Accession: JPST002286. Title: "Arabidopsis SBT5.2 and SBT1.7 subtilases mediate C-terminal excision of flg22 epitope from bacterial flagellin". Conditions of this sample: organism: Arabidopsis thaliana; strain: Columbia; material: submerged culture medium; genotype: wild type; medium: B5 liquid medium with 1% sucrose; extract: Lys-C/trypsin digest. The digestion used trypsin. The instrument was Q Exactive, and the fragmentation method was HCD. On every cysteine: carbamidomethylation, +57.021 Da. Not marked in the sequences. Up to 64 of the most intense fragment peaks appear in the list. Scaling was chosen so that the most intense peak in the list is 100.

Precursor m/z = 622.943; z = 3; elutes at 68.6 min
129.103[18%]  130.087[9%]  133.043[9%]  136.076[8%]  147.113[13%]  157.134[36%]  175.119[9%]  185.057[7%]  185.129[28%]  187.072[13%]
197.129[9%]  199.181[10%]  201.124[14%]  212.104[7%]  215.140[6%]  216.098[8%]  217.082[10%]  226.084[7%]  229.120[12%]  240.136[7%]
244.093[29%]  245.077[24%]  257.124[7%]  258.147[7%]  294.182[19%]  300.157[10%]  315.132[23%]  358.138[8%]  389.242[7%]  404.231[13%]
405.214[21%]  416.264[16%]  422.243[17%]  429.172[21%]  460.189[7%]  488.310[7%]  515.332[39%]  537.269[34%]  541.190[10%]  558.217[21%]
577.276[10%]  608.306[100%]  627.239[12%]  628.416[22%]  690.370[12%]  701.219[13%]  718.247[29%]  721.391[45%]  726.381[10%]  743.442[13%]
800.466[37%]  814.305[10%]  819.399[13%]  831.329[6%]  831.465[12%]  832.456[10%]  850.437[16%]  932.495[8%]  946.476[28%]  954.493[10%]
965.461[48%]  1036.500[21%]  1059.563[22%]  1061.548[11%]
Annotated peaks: 147.113 y1 +K, 294.182 y2 +F, 422.243 y3 +Q, 537.269 y4 +D, 608.306 y5 +A, 721.391 y6 +I, 850.437 y7 +E, 965.461 y8 +D, 1036.500 y9 +A, 244.093 b2 +NE, 358.138 b3 +N, 429.172 b4 +A, 558.217 b5 +E, 718.247 b6 +C, 831.329 b7 +L, 129.103 y1-H2O, 130.087 y1-NH3, 404.231 y3-H2O, 405.214 y3-NH3, 226.084 b2-H2O, 541.190 b5-NH3, 701.219 b6-NH3, 814.305 b7-NH3, 216.098 a2, 157.134 int LA-CO, 185.129 int LA, 187.072 int AD, 217.082 int DE-CO, 245.077 int DE, 300.157 int LAD, 315.132 int ENA, 460.189 int CLAD, 133.043 imm C(cam)
Rank 1: NENAECLADEIADQFK
Assignment confidence: 99%
PTMs: only the fixed ones | Monoisotopic mass: 1865.8102 Da | Share of listed intensity explained: 63% | Backbone bonds with an ion: 14 of 15 | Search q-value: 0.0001 | Observed mass: 1865.807 Da | Order taken from the database: N1-E2